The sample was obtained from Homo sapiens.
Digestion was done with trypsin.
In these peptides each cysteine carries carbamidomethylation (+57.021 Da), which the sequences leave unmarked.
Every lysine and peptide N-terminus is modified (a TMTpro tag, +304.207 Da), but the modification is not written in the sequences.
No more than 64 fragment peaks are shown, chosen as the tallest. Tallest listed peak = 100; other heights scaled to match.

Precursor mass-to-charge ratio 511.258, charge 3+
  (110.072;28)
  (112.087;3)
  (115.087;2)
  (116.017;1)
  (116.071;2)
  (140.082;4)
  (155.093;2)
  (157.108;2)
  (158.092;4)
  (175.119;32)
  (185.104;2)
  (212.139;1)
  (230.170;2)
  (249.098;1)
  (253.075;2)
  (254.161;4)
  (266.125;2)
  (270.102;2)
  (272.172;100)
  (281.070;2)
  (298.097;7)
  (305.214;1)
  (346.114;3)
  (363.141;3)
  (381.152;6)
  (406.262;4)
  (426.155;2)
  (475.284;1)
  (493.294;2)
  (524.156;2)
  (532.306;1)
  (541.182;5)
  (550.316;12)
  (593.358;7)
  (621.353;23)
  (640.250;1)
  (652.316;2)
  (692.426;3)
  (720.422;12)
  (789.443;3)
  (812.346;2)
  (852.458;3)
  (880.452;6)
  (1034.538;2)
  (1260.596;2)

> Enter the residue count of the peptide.
It has 11 residues.

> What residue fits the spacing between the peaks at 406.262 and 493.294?
Between the peaks lies a gap of 87.032, matching serine (S), for which the residue mass is 87.032.

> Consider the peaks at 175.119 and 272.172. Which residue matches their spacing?
With a residue mass of 97.053, proline (P) matches the gap of 97.053.

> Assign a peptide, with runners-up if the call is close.
TSGAVCHQDPR
How sure: firm, 99%

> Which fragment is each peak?
mz,ion
175.119,y1
272.172,y2
652.316,y5
812.346,y6
406.262,b1
493.294,b2
550.316,b3
621.353,b4
720.422,b5
880.452,b6
1260.596,b9
157.108,y1-H2O
158.092,y1-NH3
254.161,y2-H2O
475.284,b2-H2O
532.306,b3-H2O
593.358,a4
692.426,a5
852.458,a6
266.125,internal HQ
270.102,internal CH-CO
298.097,internal CH
381.152,internal HQD
426.155,internal CHQ
541.182,internal CHQD
110.072,imm H
112.087,imm R-NH3
305.214,intact tag

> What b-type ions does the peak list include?
b1, b2, b3, b4, b5, b6 and b9.

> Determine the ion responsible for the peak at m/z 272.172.
m/z 272.172 is assigned as y2, that is, the last 2 residues (PR), charge 1+.

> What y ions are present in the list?
y1, y2, y5 and y6.

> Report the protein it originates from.
Inactive rhomboid protein 2 (RHBDF2, Q6PJF5), residues 544 to 554.